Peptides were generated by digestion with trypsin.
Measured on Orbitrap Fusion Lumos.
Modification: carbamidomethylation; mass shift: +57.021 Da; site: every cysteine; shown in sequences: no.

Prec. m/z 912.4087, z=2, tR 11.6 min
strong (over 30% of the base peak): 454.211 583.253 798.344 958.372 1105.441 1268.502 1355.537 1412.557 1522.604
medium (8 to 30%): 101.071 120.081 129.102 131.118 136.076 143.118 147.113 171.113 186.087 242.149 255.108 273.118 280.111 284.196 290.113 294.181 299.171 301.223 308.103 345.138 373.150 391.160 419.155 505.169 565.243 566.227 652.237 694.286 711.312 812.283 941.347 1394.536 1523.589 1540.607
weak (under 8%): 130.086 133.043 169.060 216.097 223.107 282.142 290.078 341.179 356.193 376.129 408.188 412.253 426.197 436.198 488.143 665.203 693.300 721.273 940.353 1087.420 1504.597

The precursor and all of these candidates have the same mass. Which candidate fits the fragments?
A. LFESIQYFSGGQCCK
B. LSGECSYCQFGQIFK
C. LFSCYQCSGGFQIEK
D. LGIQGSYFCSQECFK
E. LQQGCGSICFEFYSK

Answer: D

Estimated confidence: 99%
Peaks accounted for:
* 101.071 = Imm-Q
* 120.081 = Imm-F
* 129.102 = y1-H2O
* 130.086 = y1-NH3
* 133.043 = Imm-C(cam)
* 136.076 = Imm-Y
* 143.118 = a2
* 147.113 = y1
* 171.113 = b2
* 186.087 = internal-QG
* 216.097 = internal-SQ
* 242.149 = internal-IQ
* 255.108 = internal-QGS-H2O
* 273.118 = internal-QGS
* 280.111 = internal-FC-CO
* 284.196 = b3
* 290.078 = internal-EC
* 294.181 = y2
* 299.171 = internal-GIQ
* 308.103 = internal-FC
* 345.138 = internal-SQE
* 356.193 = internal-GIQG
* 376.129 = internal-CSQ
* 412.253 = b4
* 436.198 = y3-H2O
* 454.211 = y3
* 505.169 = internal-CSQE
* 565.243 = y4-H2O
* 566.227 = y4-NH3
* 583.253 = y4
* 693.300 = y5-H2O
* 694.286 = y5-NH3
* 711.312 = y5
* 798.344 = y6
* 941.347 = y7-NH3
* 958.372 = y7
* 1105.441 = y8
* 1268.502 = y9
* 1355.537 = y10
* 1394.536 = y11-H2O
* 1412.557 = y11
* 1522.604 = y12-H2O
* 1523.589 = y12-NH3
* 1540.607 = y12